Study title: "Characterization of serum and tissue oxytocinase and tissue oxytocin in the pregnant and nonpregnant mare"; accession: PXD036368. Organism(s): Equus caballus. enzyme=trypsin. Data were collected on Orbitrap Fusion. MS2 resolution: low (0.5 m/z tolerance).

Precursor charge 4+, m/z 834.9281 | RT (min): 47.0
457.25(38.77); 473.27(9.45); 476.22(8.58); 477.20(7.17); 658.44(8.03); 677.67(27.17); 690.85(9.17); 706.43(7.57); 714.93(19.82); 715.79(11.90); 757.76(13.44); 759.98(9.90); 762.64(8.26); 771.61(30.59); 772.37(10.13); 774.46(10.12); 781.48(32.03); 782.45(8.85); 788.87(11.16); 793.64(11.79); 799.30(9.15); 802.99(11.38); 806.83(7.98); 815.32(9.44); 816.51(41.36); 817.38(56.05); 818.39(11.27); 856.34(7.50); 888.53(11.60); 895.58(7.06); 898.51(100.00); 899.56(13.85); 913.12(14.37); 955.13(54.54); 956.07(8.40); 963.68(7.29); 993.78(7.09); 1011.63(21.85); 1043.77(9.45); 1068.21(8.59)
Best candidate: AKWNPVAGASGYLILYAPLTEGLAGDEKEM[Oxidation]R, 90%
Elemental formula: C150H234N38O46S
Explained intensity: 53%
Cleavages seen: 9 of 30
Observed mass: 3335.683 Da
Residues whose order the peaks leave open: A1-A9, S10-Y12, P18-L19, T20-L23, A24-R31
Explained peaks: 476.22: y8++ | 658.44: b13++ | 714.93: b14++ | 762.64: b15-H2O++ | 771.61: b15++ | 781.48: y14++ | 817.38: y15++ | 888.53: b17++ | 895.58: b9 | 898.51: y16++ | 955.13: y17++ | 993.78: b19++ | 1011.63: y18++ or a11 | 1068.21: y19++